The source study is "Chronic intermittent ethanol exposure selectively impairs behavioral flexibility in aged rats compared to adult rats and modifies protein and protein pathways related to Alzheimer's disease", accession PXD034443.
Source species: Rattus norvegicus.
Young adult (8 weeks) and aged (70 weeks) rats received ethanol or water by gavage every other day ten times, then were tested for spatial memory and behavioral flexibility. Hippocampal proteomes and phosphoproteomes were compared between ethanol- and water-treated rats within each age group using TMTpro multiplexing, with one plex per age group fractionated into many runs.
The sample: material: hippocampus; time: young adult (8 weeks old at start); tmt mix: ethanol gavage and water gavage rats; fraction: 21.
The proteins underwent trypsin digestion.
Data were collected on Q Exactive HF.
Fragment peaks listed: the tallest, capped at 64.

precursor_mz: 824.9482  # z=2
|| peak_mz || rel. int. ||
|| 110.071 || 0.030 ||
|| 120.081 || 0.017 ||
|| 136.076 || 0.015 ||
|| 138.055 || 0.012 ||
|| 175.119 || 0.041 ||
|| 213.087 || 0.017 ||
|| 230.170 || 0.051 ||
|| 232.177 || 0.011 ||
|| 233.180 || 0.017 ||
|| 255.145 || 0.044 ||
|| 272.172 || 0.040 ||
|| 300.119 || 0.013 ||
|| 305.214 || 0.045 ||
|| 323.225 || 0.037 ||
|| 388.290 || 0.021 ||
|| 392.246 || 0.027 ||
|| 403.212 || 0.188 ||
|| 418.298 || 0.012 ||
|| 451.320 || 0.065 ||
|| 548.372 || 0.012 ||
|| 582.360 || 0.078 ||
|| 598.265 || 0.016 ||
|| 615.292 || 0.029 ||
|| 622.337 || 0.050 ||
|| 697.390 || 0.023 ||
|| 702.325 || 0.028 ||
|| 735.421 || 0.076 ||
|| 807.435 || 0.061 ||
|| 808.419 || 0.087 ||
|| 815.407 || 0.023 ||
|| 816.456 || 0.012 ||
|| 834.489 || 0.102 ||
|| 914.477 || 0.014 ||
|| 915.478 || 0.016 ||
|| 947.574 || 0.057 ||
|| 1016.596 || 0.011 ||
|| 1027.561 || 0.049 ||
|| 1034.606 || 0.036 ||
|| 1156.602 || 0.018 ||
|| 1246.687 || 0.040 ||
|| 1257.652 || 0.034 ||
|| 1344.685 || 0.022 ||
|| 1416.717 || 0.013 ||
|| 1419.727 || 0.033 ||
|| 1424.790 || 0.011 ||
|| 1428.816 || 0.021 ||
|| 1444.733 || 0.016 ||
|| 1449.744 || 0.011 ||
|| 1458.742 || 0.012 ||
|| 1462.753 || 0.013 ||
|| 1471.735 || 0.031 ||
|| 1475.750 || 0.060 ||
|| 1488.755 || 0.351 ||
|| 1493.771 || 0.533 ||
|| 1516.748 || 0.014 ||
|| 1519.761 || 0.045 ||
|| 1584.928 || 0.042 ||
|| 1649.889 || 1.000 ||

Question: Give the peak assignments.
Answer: y1 +R = 175.119, y2 +P = 272.172, y3 +M = 403.212, y5 +PD = 615.292, y6 +S = 702.325, y7 +L = 815.407, y8 +V = 914.477, y9 +L = 1027.561, y10 +E = 1156.602, y11 +T = 1257.652, b1 +[+304.2071]-S = 392.246, b3 +TE = 622.337, b4 +L = 735.421, b5 +V = 834.489, b6 +L = 947.574, b7 +S = 1034.606, b9 +PD = 1246.687, y2-NH3 = 255.145, y5-NH3 = 598.265, b7-H2O = 1016.596, int. SPD = 300.119, tag ion = 305.214, y8 isotope = 915.478

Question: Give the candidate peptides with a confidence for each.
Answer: [+304.2071]-STELVLSPDMPR, very strong